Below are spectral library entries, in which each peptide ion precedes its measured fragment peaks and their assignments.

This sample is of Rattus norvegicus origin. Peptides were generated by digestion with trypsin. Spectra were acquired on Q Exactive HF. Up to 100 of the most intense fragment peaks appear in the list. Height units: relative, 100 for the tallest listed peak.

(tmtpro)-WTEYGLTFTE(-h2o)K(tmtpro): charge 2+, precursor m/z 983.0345
1964.062 : 100
1807.936 : 59
721.384 : 54 "b3"
562.352 : 54 "y2"
1803.923 : 53
941.469 : 50 "b5"
1054.553 : 47 "b6"
491.294 : 46 "b1"
810.468 : 39 "y4"
884.447 : 37 "b4"
911.516 : 37 "y5"
1155.600 : 36 "b7"
305.214 : 34 "intact tag"
663.399 : 29 "y3"
1081.622 : 29 "y7"
230.170 : 29
463.299 : 26 "a1"
645.389 : 24 "y3-18"
323.225 : 23
138.055 : 23
592.341 : 20 "b2"
1284.659 : 20 "b8-18"
1137.591 : 18 "b7-18"
233.180 : 18
1244.684 : 17 "y8"
1474.775 : 16 "y10"
451.320 : 16 "y1"
1302.670 : 16 "b8"
1946.051 : 16
1785.913 : 16
120.081 : 15 "imm F"
1026.558 : 15 "a6"
856.451 : 15 "a4"
619.373 : 14
204.087 : 14
627.378 : 12
1789.921 : 12
1920.035 : 12
110.071 : 11
348.257 : 11
693.389 : 10 "a3"
1024.601 : 10 "y6"
1759.895 : 10
136.076 : 10 "imm Y"
232.177 : 10
388.288 : 10
1373.728 : 10 "y9"
288.203 : 9
601.362 : 8
168.065 : 8
1274.674 : 8 "a8"
175.119 : 7
1111.574 : 7
1403.715 : 7 "b9"
1763.908 : 7
867.490 : 6
418.298 : 6
703.374 : 5 "b3-18"
186.076 : 5
893.506 : 5 "y5-18"
1385.709 : 5 "b9-18"
1735.902 : 5
1660.857 : 5
1732.890 : 5
1456.766 : 4 "y10-18"
1359.700 : 4
792.457 : 4 "y4-18"
1678.757 : 4
1063.612 : 4 "y7-18"
1127.610 : 4 "a7"
1037.600 : 4
226.119 : 4
440.283 : 4
564.348 : 4 "a2"
179.170 : 3
404.225 : 3
144.065 : 3
1083.553 : 3
1947.926 : 3
677.358 : 3
274.092 : 3
155.081 : 3
248.193 : 3
508.341 : 3
766.442 : 3
1538.884 : 3
175.156 : 3
159.092 : 3 "imm W"
1226.676 : 3 "y8-18"
251.204 : 3
574.331 : 2 "b2-18"
1318.652 : 2
561.349 : 2
390.304 : 2
1500.711 : 2
1520.701 : 2
115.087 : 2
976.493 : 2
461.301 : 2
1355.714 : 2 "y9-18"
Est. probability: 90%

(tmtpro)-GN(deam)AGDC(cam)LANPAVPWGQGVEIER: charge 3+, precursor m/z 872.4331
1170.591 : 100 "y10"
880.379 : 31 "b6"
1178.544 : 22 "b9"
1064.501 : 21 "b8"
789.370 : 18
720.349 : 17 "b5"
1744.048 : 16
993.464 : 15 "b7"
887.458 : 14 "y8"
1437.750 : 12 "y13"
169.097 : 11 "internal PA"
902.454 : 9
1269.660 : 9 "y11"
548.300 : 8 "b3"
477.263 : 8 "b2"
1073.538 : 7 "y9"
283.137 : 6
1329.608 : 5 "b11-17"
1275.597 : 5 "b10"
141.102 : 5 "internal PA-28"
212.103 : 5 "internal NP"
702.379 : 5 "y6"
1153.569 : 4 "y10-17"
605.322 : 4 "b4"
737.376 : 4
175.119 : 4 "y1"
965.468 : 4 "a7"
1586.922 : 3
256.144 : 3
268.166 : 3 "internal PAV"
1340.697 : 3 "y12"
1300.777 : 3
451.320 : 3
323.225 : 3
1240.689 : 2
1551.792 : 2 "y14"
1301.613 : 2
1413.863 : 2
2377.365 : 2
1150.548 : 2 "a9"
417.246 : 2 "y3"
125.071 : 2
266.115 : 2
830.437 : 2 "y7"
1346.632 : 2 "b11"
1152.578 : 2 "y10-18"
362.236 : 2 "b1"
1133.522 : 2
546.289 : 2 "y4"
1582.908 : 2
852.383 : 2 "a6"
2264.279 : 2
305.215 : 2 "intact tag"
1081.524 : 2
469.220 : 2 "internal PWGQ"
1142.632 : 2
1575.922 : 2
1036.505 : 2 "a8"
159.092 : 2 "imm W"
230.170 : 2
947.458 : 1
522.357 : 1
110.071 : 1
262.151 : 1
1161.519 : 1 "b9-17"
996.481 : 1
120.081 : 1
242.077 : 1
1445.701 : 1 "b12"
1056.510 : 1 "y9-17"
1046.489 : 1 "b8-18"
754.354 : 1
195.076 : 1
1385.865 : 1
2135.239 : 1
434.256 : 1
884.443 : 1
240.171 : 1
625.310 : 1 "internal PWGQGV"
233.180 : 1
186.087 : 1 "internal AN"
870.432 : 1 "y8-17"
867.436 : 1
634.373 : 1
304.162 : 1 "y2"
645.358 : 1 "y5"
Est. probability: 99%

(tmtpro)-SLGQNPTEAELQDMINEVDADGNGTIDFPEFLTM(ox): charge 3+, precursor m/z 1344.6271
804.453 : 100 "b5"
1331.676 : 51 "b10"
1131.596 : 50 "b8"
753.349 : 44 "y6"
1202.633 : 43 "b9"
267.101 : 37 "y2"
690.410 : 29 "b4"
374.171 : 29 "internal FPE"
1444.761 : 26 "b11"
1113.583 : 26 "b8-18"
1002.554 : 21 "b7"
227.103 : 19 "internal PE"
166.053 : 19 "y1"
357.176 : 12 "internal LQD"
1572.820 : 12 "b12"
244.093 : 12 "internal QD"
487.255 : 11 "internal PEFL"
1687.846 : 11 "b13"
505.331 : 10 "b2"
392.246 : 10 "b1"
900.417 : 10 "y7"
984.541 : 10 "b7-18"
735.336 : 9 "y6-18"
884.399 : 9
588.302 : 8 "internal PEFLT"
1313.657 : 8 "b10-18"
1669.829 : 8 "b13-18"
1818.887 : 8 "b14"
380.185 : 8 "y3"
527.253 : 8 "y4"
2175.058 : 7 "b17"
776.459 : 7 "a5"
138.055 : 7
528.228 : 7 "internal PTEAE"
204.087 : 7
459.260 : 6
562.352 : 6 "b3"
2688.276 : 6
199.108 : 6 "internal PT"
557.256 : 5
787.428 : 5 "b5-17"
570.293 : 5
901.505 : 5 "b6"
1931.969 : 5 "b15"
803.451 : 5
844.433 : 5
249.090 : 5 "y2-18"
1185.608 : 4 "b9-17"
749.350 : 4
120.081 : 4 "imm F"
488.218 : 4 "internal LQDM"
310.141 : 4 "internal PTE-18"
203.103 : 4 "y2-64"
1103.604 : 4 "a8"
509.242 : 4 "y4-18"
399.187 : 4 "internal PTEA"
689.351 : 4 "y6-64"
362.175 : 4 "y3-18"
603.244 : 4
1015.441 : 4 "y8"
662.416 : 3 "a4"
375.134 : 3 "internal QDM"
641.314 : 3 "internal PTEAEL"
328.150 : 3 "internal PTE"
343.161 : 3 "internal NEV"
636.266 : 3
714.275 : 3
634.323 : 3
168.065 : 3
866.386 : 3
346.176 : 3
486.220 : 3 "internal ELQD"
181.097 : 3 "internal PT-18"
215.139 : 3 "internal TI"
274.092 : 3
362.207 : 3 "internal FLT"
261.160 : 3 "internal FL"
242.150 : 3 "internal LQ"
967.518 : 2
688.296 : 2
458.188 : 2 "internal NEVD"
737.354 : 2
185.092 : 2
1303.684 : 2 "a10"
1096.559 : 2
468.209 : 2
671.340 : 2
233.165 : 2 "internal FL-28"
489.198 : 2 "internal DFPE"
186.076 : 2
366.140 : 2
882.407 : 2 "y7-18"
842.315 : 2
592.815 : 2
606.330 : 2
1461.782 : 2
717.320 : 2
1416.767 : 2 "a11"
2157.041 : 2 "b17-18"
974.556 : 2 "a7"
Est. probability: 99%